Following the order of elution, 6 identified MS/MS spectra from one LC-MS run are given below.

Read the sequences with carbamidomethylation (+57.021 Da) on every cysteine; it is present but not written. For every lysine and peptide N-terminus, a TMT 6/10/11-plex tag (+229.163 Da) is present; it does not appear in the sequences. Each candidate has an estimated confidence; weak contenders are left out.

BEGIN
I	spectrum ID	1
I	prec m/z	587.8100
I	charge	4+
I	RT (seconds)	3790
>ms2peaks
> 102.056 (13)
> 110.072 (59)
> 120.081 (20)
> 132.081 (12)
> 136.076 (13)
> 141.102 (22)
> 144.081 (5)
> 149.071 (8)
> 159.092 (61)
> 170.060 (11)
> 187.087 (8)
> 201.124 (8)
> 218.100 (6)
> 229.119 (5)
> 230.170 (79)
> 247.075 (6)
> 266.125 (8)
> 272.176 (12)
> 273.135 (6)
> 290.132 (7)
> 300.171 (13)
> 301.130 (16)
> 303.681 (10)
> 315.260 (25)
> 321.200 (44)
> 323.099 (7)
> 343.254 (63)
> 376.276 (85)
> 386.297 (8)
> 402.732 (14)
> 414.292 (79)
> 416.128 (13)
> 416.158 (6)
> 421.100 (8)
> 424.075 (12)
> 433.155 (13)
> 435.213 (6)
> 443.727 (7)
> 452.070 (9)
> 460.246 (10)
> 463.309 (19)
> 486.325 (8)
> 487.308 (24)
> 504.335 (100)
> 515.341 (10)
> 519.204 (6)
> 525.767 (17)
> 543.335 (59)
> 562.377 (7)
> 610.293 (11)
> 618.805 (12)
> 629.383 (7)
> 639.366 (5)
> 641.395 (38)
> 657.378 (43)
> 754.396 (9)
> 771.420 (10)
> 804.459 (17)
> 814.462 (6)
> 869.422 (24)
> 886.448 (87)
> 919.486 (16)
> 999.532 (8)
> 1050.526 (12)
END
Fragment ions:
| m/z | ion |
|---|---|
| 376.276 | y(1) +K |
| 504.335 | y(2) +Q |
| 641.395 | y(3) +H |
| 321.200 | y(3)++ |
| 804.459 | y(4) +Y |
| 402.732 | y(4)++ |
| 919.486 | y(5) +D |
| 460.246 | y(5)++ |
| 1050.526 | y(6) +M |
| 525.767 | y(6)++ |
| 618.805 | y(7)++ +W |
| 343.254 | b(1) +I |
| 414.292 | b(2) +A |
| 543.335 | b(3) +E |
| 657.378 | b(4) +N |
| 771.420 | b(5) +N |
| 886.448 | b(6) +D |
| 999.532 | b(7) +L |
| 486.325 | y(2)-H2O |
| 487.308 | y(2)-NH3 |
| 610.293 | y(7)-NH3++ |
| 639.366 | b(4)-H2O |
| 754.396 | b(5)-NH3 |
| 869.422 | b(6)-NH3 |
| 315.260 | a(1) |
| 386.297 | a(2) |
| 515.341 | a(3) |
| 629.383 | a(4) |
| 201.124 | DL-CO internal |
| 229.119 | DL internal |
| 247.075 | MD internal |
| 266.125 | HQ internal |
| 272.176 | LW-CO internal |
| 273.135 | YH-CO internal |
| 300.171 | LW internal |
| 301.130 | YH internal |
| 416.158 | DYH internal |
| 433.155 | WMD internal |
| 102.056 | immonium E |
| 110.072 | immonium H |
| 136.076 | immonium Y |
| 159.092 | immonium W |
| 230.170 | intact tag |
What it could be:
#1 IAENNDLLWMDYHQK (99%)
Elemental formula: C100[13C]8H164N24[15N]2O30S
Bonds covered: 14 of 14
Species: Mus musculus
Order not fixed by the main ion series: none

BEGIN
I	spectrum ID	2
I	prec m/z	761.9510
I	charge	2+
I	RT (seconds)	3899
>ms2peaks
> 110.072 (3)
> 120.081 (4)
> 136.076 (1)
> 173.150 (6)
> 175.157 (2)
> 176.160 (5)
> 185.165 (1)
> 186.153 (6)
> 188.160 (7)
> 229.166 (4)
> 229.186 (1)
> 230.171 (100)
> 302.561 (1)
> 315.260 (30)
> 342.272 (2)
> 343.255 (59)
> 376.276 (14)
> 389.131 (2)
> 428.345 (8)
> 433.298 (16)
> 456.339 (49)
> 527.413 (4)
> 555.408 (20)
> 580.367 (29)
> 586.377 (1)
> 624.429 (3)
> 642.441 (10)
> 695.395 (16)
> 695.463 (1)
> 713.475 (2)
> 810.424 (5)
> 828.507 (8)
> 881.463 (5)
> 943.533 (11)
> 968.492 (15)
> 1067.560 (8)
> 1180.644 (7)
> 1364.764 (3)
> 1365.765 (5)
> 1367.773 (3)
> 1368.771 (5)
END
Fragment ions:
| m/z | ion |
|---|---|
| 376.276 | y(1) +K |
| 433.298 | y(2) +G |
| 580.367 | y(3) +F |
| 695.395 | y(4) +D |
| 810.424 | y(5) +D |
| 881.463 | y(6) +A |
| 968.492 | y(7) +S |
| 1067.560 | y(8) +V |
| 1180.644 | y(9) +L |
| 343.255 | b(1) +L |
| 456.339 | b(2) +L |
| 555.408 | b(3) +V |
| 642.441 | b(4) +S |
| 713.475 | b(5) +A |
| 828.507 | b(6) +D |
| 943.533 | b(7) +D |
| 624.429 | b(4)-H2O |
| 695.463 | b(5)-H2O |
| 315.260 | a(1) |
| 428.345 | a(2) |
| 527.413 | a(3) |
| 389.131 | SADD internal |
| 120.081 | immonium F |
| 230.171 | intact tag |
What it could be:
#1 LLVSADDFGK (99%)
Elemental formula: C64[13C]8H117N13[15N]2O20
Bonds covered: 9 of 9
Species: Mus musculus
Order not fixed by the main ion series: none

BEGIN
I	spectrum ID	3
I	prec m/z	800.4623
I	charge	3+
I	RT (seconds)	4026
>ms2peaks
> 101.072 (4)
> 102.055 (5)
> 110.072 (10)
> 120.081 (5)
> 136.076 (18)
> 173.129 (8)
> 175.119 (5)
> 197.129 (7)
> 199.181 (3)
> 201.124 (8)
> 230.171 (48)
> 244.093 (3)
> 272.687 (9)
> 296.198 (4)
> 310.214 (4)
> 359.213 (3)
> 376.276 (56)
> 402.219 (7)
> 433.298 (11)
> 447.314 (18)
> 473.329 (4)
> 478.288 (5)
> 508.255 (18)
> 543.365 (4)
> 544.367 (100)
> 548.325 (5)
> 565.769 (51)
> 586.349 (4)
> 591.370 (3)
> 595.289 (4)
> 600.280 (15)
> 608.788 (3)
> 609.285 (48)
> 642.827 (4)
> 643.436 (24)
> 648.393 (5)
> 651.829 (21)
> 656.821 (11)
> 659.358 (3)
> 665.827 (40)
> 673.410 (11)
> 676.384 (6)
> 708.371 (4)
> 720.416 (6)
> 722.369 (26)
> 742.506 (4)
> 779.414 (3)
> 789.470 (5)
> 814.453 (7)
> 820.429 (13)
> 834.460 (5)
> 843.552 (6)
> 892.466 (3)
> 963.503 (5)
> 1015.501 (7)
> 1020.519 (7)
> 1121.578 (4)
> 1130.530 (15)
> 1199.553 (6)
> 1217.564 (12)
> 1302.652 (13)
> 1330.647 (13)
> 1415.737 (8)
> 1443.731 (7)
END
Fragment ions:
| m/z | ion |
|---|---|
| 376.276 | y(1) +K |
| 447.314 | y(2) +A |
| 544.367 | y(3) +P |
| 272.687 | y(3)++ |
| 643.436 | y(4) +V |
| 742.506 | y(5) +V |
| 843.552 | y(6) +T |
| 586.349 | b(3) +RAE |
| 1015.501 | b(7) |
| 508.255 | b(7)++ |
| 1130.530 | b(8) +D |
| 565.769 | b(8)++ |
| 1217.564 | b(9) +S |
| 609.285 | b(9)++ |
| 1330.647 | b(10) +L |
| 665.827 | b(10)++ |
| 1443.731 | b(11) +L |
| 722.369 | b(11)++ |
| 1199.553 | b(9)-H2O |
| 600.280 | b(9)-H2O++ |
| 656.821 | b(10)-H2O++ |
| 820.429 | b(13)-H2O++ |
| 1302.652 | a(10) |
| 1415.737 | a(11) |
| 173.129 | SL-CO internal |
| 197.129 | VP internal |
| 201.124 | SL internal |
| 296.198 | VVP internal |
| 101.072 | immonium Q |
| 102.055 | immonium E |
| 230.171 | intact tag |
What it could be:
#1 RAEQEGDDSLLITVVPAK (99%)
Elemental formula: C99[13C]8H181N25[15N]2O34
Bonds covered: 12 of 17
Species: Mus musculus
Order not fixed by the main ion series: R1-E3, Q4-D7

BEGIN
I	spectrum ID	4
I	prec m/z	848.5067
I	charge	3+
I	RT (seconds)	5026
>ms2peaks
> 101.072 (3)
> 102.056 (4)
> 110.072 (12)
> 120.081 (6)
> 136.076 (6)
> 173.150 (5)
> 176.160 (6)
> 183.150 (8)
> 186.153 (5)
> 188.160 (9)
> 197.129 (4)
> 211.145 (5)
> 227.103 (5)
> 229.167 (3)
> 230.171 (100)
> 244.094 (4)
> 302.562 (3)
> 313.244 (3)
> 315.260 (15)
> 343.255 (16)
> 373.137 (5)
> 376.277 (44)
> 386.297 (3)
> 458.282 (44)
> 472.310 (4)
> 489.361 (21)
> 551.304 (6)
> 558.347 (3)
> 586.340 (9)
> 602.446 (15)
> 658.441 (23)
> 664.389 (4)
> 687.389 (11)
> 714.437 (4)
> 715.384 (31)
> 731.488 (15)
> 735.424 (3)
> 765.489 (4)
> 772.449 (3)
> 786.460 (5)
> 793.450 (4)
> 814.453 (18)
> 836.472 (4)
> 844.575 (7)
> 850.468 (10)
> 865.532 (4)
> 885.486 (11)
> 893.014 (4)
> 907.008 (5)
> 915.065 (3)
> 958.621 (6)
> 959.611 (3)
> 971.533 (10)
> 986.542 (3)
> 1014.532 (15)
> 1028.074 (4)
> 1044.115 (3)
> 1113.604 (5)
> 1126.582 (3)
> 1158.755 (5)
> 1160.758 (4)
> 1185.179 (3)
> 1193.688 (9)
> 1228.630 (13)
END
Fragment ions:
| m/z | ion |
|---|---|
| 376.277 | y(1) +K |
| 489.361 | y(2) +L |
| 602.446 | y(3) +L |
| 731.488 | y(4) +E |
| 844.575 | y(5) +I |
| 958.621 | y(6) +N |
| 658.441 | y(7)++ +K |
| 765.489 | y(9)++ +VD |
| 865.532 | y(11)++ +AE |
| 915.065 | y(12)++ +V |
| 343.255 | b(1) +L |
| 458.282 | b(2) +D |
| 586.340 | b(3) +Q |
| 715.384 | b(4) +E |
| 814.453 | b(5) +V |
| 885.486 | b(6) +A |
| 1014.532 | b(7) +E |
| 1113.604 | b(8) +V |
| 1228.630 | b(9) +D |
| 793.450 | b(10)++ +K |
| 850.468 | b(11)++ +N |
| 907.008 | b(12)++ +I |
| 971.533 | b(13)++ +E |
| 1028.074 | b(14)++ +L |
| 315.260 | a(1) |
| 558.347 | a(3) |
| 687.389 | a(4) |
| 786.460 | a(5) |
| 986.542 | a(7) |
| 244.094 | DQ internal |
| 373.137 | DQE internal |
| 472.310 | KN internal |
| 714.437 | KNIE internal |
| 101.072 | immonium Q |
| 102.056 | immonium E |
| 230.171 | intact tag |
What it could be:
#1 LDQEVAEVDKNIELLK (99%)
Elemental formula: C105[13C]12H198N23[15N]3O35
Bonds covered: 15 of 15
Species: Mus musculus
Order not fixed by the main ion series: none

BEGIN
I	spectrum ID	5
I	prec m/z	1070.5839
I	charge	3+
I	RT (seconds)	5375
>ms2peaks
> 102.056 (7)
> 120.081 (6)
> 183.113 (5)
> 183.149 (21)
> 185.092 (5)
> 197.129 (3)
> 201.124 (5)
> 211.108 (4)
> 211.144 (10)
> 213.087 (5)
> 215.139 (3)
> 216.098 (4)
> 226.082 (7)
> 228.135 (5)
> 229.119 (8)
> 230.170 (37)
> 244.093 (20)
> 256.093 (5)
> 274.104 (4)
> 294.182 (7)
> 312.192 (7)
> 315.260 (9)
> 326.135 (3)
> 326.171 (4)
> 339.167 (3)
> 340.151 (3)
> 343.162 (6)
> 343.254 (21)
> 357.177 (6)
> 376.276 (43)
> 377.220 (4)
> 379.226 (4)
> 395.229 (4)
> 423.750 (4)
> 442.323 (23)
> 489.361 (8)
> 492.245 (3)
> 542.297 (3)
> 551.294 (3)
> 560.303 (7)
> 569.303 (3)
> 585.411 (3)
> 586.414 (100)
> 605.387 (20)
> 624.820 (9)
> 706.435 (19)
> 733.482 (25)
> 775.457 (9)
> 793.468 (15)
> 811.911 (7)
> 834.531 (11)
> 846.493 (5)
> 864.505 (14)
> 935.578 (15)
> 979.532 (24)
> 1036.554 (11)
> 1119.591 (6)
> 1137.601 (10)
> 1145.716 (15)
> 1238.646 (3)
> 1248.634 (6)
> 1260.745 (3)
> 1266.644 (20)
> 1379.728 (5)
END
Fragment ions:
| m/z | ion |
|---|---|
| 376.276 | y(1) +K |
| 489.361 | y(2) +L |
| 586.414 | y(3) +P |
| 733.482 | y(4) +F |
| 834.531 | y(5) +T |
| 935.578 | y(6) +T |
| 1145.716 | y(8) +PI |
| 1260.745 | y(9) +D |
| 343.254 | b(1) +I |
| 442.323 | b(2) +V |
| 605.387 | b(3) +Y |
| 706.435 | b(4) +T |
| 793.468 | b(5) +S |
| 864.505 | b(6) +A |
| 979.532 | b(7) +D |
| 1036.554 | b(8) +G |
| 1137.601 | b(9) +T |
| 1266.644 | b(10) +E |
| 1379.728 | b(11) +I |
| 775.457 | b(5)-H2O |
| 846.493 | b(6)-H2O |
| 1119.591 | b(9)-H2O |
| 1248.634 | b(10)-H2O |
| 315.260 | a(1) |
| 1238.646 | a(10) |
| 183.149 | PI-CO internal |
| 185.092 | DP-CO internal |
| 197.129 | IT-H2O internal |
| 201.124 | EV-CO internal |
| 211.108 | EV-H2O internal |
| 211.144 | PI internal |
| 213.087 | DP internal |
| 215.139 | IT internal |
| 216.098 | NE-CO internal |
| 226.082 | NE-H2O internal |
| 228.135 | IN internal |
| 229.119 | EV internal |
| 244.093 | NE internal |
| 256.093 | SAD-H2O internal |
| 274.104 | SAD internal |
| 294.182 | PIT-H2O internal |
| 312.192 | PIT internal |
| 326.171 | DPI internal |
| 339.167 | EIN-H2O internal |
| 343.162 | NEV internal |
| 357.177 | EIN internal |
| 102.056 | immonium E |
| 120.081 | immonium F |
| 230.170 | intact tag |
What it could be:
#1 IVYTSADGTEINEVEVDPITTFPLK (99%)
Elemental formula: C140[13C]8H235N29[15N]2O47
Bonds covered: 19 of 24
Species: Mus musculus
Order not fixed by the main ion series: N12-V16, P18-I19

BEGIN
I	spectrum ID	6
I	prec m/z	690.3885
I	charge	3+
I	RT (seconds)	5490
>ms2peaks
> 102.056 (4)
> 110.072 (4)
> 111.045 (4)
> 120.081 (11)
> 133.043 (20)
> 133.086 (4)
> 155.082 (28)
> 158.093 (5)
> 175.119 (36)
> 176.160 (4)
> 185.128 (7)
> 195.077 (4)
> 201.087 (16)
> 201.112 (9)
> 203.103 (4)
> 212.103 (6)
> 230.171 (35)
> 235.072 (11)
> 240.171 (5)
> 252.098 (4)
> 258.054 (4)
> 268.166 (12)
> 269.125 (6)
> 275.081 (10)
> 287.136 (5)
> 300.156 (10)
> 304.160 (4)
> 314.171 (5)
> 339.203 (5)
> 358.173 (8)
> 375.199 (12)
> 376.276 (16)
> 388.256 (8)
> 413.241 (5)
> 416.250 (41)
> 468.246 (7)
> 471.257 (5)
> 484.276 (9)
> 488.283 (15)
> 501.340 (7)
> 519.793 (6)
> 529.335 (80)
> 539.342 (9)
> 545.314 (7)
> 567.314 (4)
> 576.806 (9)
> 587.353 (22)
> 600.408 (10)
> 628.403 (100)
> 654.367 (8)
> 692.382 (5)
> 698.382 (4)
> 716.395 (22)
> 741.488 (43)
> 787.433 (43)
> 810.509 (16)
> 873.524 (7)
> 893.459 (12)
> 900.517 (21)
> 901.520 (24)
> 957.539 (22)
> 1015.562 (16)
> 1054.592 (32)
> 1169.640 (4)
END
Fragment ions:
| m/z | ion |
|---|---|
| 175.119 | y(1) +R |
| 304.160 | y(2) +E |
| 375.199 | y(3) +A |
| 488.283 | y(4) +I |
| 587.353 | y(5) +V |
| 716.395 | y(6) +E |
| 787.433 | y(7) +A |
| 900.517 | y(8) +L |
| 957.539 | y(9) +G |
| 1054.592 | y(10) +P |
| 416.250 | b(1) +W |
| 529.335 | b(2) +L |
| 628.403 | b(3) +V |
| 741.488 | b(4) +L |
| 901.520 | b(5) +C |
| 1015.562 | b(6) +N |
| 1169.640 | b(8) +PG |
| 158.093 | y(1)-NH3 |
| 287.136 | y(2)-NH3 |
| 358.173 | y(3)-NH3 |
| 471.257 | y(4)-NH3 |
| 698.382 | y(6)-H2O |
| 388.256 | a(1) |
| 501.340 | a(2) |
| 600.408 | a(3) |
| 873.524 | a(5) |
| 155.082 | PG internal |
| 185.128 | LA internal |
| 201.087 | AE internal |
| 212.103 | NP internal |
| 268.166 | PGL internal |
| 269.125 | NPG internal |
| 275.081 | CN internal |
| 300.156 | AEV internal |
| 314.171 | LAE internal |
| 339.203 | PGLA internal |
| 413.241 | LAEV internal |
| 468.246 | PGLAE internal |
| 567.314 | PGLAEV internal |
| 102.056 | immonium E |
| 133.043 | immonium C(cam) |
| 230.171 | intact tag |
What it could be:
#1 WLVLCNPGLAEVIAER (99%)
Elemental formula: C91[13C]4H154N23[15N]O25S
Bonds covered: 15 of 15
Species: Mus musculus
Order not fixed by the main ion series: none
Probably co-isolated: DSIFSNLIGQLDYK, 3+, precursor 691.06. Ions: y(1) 376.276, y(2) 539.342, b(3) 545.314, y(3) 654.367, b(4) 692.382, b(6) 893.459

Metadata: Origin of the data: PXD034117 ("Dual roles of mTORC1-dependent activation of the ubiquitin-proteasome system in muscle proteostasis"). Biological source: Mus musculus. Recorded for this sample: material: skeletal muscle. Digestion protease: trypsin. For these measurements the instrument was Q Exactive HF.